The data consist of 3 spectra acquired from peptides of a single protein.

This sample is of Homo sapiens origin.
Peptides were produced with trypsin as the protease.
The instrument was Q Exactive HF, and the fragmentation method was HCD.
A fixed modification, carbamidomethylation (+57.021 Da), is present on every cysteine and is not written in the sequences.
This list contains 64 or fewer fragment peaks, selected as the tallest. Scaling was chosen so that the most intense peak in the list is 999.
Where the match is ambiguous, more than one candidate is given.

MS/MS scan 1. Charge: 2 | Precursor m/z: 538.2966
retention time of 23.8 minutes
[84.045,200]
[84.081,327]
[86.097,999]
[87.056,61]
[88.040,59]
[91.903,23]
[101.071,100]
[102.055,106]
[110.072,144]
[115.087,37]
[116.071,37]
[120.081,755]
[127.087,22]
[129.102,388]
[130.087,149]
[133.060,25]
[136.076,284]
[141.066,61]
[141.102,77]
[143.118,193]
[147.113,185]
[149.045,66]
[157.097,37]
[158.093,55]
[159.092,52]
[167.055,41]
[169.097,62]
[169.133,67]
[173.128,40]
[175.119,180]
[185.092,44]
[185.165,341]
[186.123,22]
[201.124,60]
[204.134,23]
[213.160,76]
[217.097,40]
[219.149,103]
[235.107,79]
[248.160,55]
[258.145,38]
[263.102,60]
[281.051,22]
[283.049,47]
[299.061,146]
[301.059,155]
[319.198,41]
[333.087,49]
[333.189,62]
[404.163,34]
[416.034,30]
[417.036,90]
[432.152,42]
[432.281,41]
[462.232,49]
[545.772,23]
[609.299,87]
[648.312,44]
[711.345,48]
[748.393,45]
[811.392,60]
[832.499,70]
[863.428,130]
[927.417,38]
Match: VIDCGVLATK, 0.99
Ion assignments: 84.081 [imm(K-NH3)], 86.097 [imm(L/I)], 88.040 [imm(D)], 129.102 [y(1)-H2O+], 130.087 [y(1)-NH3+], 147.113 [y(1)+], 185.165 [a(2)+], 213.160 [b(2)+], 248.160 [y(2)+], 319.198 [y(3)+], 333.087 [int DCG], 432.152 [int DCGV], 432.281 [y(4)+], 863.428 [y(8)+]

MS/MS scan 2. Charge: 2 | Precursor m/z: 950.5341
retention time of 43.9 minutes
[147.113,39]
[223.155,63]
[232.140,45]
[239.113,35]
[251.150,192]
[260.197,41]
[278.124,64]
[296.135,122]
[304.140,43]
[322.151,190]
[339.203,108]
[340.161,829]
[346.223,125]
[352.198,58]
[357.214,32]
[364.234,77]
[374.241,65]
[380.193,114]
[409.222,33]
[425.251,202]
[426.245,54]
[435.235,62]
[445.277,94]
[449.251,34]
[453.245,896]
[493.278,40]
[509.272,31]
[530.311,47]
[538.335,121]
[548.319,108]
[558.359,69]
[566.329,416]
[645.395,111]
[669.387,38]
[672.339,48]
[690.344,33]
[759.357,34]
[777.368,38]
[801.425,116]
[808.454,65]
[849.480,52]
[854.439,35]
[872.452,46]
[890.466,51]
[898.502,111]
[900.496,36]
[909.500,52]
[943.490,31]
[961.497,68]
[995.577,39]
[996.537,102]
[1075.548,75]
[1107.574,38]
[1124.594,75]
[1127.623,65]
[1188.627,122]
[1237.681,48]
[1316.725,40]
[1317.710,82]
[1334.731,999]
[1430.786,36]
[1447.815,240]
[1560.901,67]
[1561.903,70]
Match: TTHLLPIQSTYSLANIK, 0.99
Ion assignments: 147.113 [y(1)+], 223.155 [int HL-CO], 239.113 [int TH], 251.150 [int HL], 260.197 [y(2)+], 322.151 [b(3)-H2O+], 339.203 [int PIQ], 340.161 [b(3)+], 352.198 [int THL], 357.214 [y(3)-NH3+], 364.234 [int HLL], 374.241 [y(3)+], 425.251 [a(4)+], 435.235 [b(4)-H2O+], 445.277 [y(4)+], 453.245 [b(4)+], 538.335 [a(5)+], 548.319 [b(5)-H2O+], 558.359 [y(5)+], 566.329 [b(5)+], 645.395 [y(6)+], 690.344 [int PIQSTY], 808.454 [y(7)+], 849.480 [y(15)++], 909.500 [y(8)+], 996.537 [y(9)+], 1107.574 [y(10)-NH3+], 1124.594 [y(10)+], 1237.681 [y(11)+], 1316.725 [y(12)-H2O+], 1317.710 [y(12)-NH3+], 1334.731 [y(12)+], 1430.786 [y(13)-NH3+], 1447.815 [y(13)+], 1560.901 [y(14)+], 1561.903 [y(14)+ M+1]

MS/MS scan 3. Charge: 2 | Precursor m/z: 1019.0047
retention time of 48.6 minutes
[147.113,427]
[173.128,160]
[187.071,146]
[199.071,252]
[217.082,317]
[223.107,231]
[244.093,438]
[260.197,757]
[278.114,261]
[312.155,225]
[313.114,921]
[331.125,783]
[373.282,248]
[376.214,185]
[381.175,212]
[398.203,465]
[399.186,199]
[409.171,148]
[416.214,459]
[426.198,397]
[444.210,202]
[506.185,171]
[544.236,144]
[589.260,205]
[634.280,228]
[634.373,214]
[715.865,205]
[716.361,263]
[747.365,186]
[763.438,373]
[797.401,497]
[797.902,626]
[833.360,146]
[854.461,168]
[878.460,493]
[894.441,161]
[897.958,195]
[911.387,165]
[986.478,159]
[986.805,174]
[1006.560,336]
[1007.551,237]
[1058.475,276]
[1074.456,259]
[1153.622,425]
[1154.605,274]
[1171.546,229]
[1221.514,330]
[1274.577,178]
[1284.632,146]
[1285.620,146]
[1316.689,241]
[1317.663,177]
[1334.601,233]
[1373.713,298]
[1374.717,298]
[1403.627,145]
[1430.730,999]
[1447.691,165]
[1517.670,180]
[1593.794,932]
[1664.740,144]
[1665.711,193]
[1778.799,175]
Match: GGESIYGGYFKDENFILK, 0.99
Ion assignments: 147.113 [y(1)+], 187.071 [int GE], 199.071 [int ES-H2O], 217.082 [int ES], 244.093 [b(3)+], 260.197 [y(2)+], 278.114 [int YGG], 313.114 [b(4)-H2O+], 331.125 [b(4)+], 373.282 [y(3)+], 416.214 [a(5)+], 426.198 [b(5)-H2O+], 444.210 [b(5)+], 506.185 [int DENF], 589.260 [b(6)-H2O+], 715.865 [y(12)++], 716.361 [y(12)++ M+1], 763.438 [y(6)+], 797.401 [y(13)++], 797.902 [y(13)++ M+1], 878.460 [y(7)+], 1006.560 [y(8)+], 1153.622 [y(9)+], 1274.577 [b(12)+], 1316.689 [y(10)+], 1373.713 [y(11)+], 1374.717 [y(11)+ M+1], 1403.627 [b(13)+], 1430.730 [y(12)+], 1517.670 [b(14)+], 1593.794 [y(13)+], 1664.740 [b(15)+]

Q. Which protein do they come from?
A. NK-tumor recognition protein (NKTR, P30414).

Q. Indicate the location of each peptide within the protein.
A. GGESIYGGYFKDENFILK (85-102), VIDCGVLATK (170-179), TTHLLPIQSTYSLANIK (640-656).

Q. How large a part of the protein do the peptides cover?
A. 45 of 1462 residues (3%).